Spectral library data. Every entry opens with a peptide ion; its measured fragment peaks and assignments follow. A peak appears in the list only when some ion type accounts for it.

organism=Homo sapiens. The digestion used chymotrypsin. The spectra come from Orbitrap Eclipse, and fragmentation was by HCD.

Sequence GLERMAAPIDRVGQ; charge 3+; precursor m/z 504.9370
Peak: 130.050, Intensity: 4 y1-NH3+
Peak: 143.118, Intensity: 13 a2+
Peak: 147.077, Intensity: 5 y1+
Peak: 171.113, Intensity: 5 b2+
Peak: 183.149, Intensity: 27 int(PI-CO)
Peak: 211.144, Intensity: 8 int(PI)
Peak: 240.135, Intensity: 4 int(AAP)
Peak: 279.136, Intensity: 15 y5-NH3++
Peak: 392.720, Intensity: 42 y7++
Peak: 413.716, Intensity: 6 b8++
Peak: 456.258, Intensity: 12 b4+
Peak: 459.268, Intensity: 20 y4+
Peak: 482.272, Intensity: 7 int(PIDR)
Peak: 557.269, Intensity: 8 y5-NH3+
Peak: 574.295, Intensity: 96 y5+
Peak: 587.298, Intensity: 11 b5+
Peak: 605.824, Intensity: 6 b11++
Peak: 607.331, Intensity: 6 y11++
Peak: 630.340, Intensity: 24 a6+
Peak: 658.335, Intensity: 43 b6+
Peak: 670.357, Intensity: 6 y6-NH3+
Peak: 671.850, Intensity: 18 y12++
Peak: 687.380, Intensity: 79 y6+
Peak: 701.378, Intensity: 70 a7+
Peak: 729.373, Intensity: 100 b7+
Peak: 767.406, Intensity: 8 y7-NH3+
Peak: 784.432, Intensity: 94 y7+
Peak: 855.466, Intensity: 7 y8+
Reliability: confident, 99%

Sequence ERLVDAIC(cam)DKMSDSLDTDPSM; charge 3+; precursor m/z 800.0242
Peak: 133.043, Intensity: 16 C(cam) immonium
Peak: 150.057, Intensity: 19 y1+
Peak: 237.091, Intensity: 23 y2+
Peak: 316.134, Intensity: 16 y3-H2O+
Peak: 334.144, Intensity: 100 y3+
Peak: 613.332, Intensity: 57 b5+
Peak: 684.368, Intensity: 29 b6+
Peak: 767.361, Intensity: 29 b13++
Peak: 797.451, Intensity: 57 b7+
Peak: 924.926, Intensity: 28 b16++
Peak: 925.433, Intensity: 35 b16++ M+1
Peak: 1032.963, Intensity: 45 b18++
Peak: 1033.467, Intensity: 96 b18++ M+1
Peak: 1072.514, Intensity: 54 b9+
Reliability: confident, 98%